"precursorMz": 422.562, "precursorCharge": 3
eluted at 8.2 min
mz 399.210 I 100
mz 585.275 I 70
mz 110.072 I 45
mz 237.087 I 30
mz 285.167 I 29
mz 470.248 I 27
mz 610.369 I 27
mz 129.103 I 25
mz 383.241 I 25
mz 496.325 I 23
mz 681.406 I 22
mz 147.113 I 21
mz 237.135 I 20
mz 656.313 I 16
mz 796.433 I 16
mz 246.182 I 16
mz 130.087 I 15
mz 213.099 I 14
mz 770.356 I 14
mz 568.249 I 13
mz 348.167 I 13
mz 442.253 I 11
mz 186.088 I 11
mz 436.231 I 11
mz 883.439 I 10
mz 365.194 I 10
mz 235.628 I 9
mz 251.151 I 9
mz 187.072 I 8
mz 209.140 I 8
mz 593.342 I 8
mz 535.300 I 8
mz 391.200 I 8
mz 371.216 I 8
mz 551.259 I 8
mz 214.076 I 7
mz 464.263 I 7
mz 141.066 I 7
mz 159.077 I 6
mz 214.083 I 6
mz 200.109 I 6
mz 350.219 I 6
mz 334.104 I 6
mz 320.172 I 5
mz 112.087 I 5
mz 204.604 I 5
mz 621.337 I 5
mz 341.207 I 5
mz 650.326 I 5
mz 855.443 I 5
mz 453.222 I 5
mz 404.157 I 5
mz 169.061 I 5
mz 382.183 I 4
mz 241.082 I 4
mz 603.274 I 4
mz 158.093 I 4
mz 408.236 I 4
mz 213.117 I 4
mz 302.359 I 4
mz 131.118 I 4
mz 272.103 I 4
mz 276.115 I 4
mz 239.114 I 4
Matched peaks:
147.113  y1 +K
246.182  y2 +V
383.241  y3 +H
496.325  y4 +L
610.369  y5 +N
681.406  y6 +A
341.207  y6^2+
796.433  y7 +D
285.167  b2 +RQ
399.210  b3 +N
200.109  b3^2+
470.248  b4 +A
235.628  b4^2+
585.275  b5 +D
656.313  b6 +A
770.356  b7 +N
883.439  b8 +L
129.103  y1-18
130.087  y1-17
593.342  y5-17
382.183  b3-17
453.222  b4-17
568.249  b5-17
371.216  a3
442.253  a4
855.443  a8
158.093  internal NA-28
159.077  internal AD-28
186.088  internal NA
187.072  internal AD
209.140  internal HV-28
237.135  internal HV
251.151  internal LH
350.219  internal LHV
365.194  internal NLH
436.231  internal ANLH
464.263  internal NLHV
110.072  immonium H
112.087  immonium R-17
Best hit: RQNADANLHVK
Probability: 99%
Other contenders: none
Modifications: none; From protein: Uncharacterized protein (C3928_07205, A0A0C9MJM3); Protein positions: 57-67; Protein's organism: Legionella pneumophila; Neutral mass: 1264.664 Da; Cleavage: one end was not made by the enzyme; Stretches of unproven order: R1-Q2

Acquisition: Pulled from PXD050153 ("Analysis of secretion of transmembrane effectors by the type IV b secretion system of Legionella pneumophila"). The origin of the sample is Legionella pneumophila. Proteolysis was carried out with trypsin. The mass spectrometer used was Q Exactive, with HCD as the fragmentation method.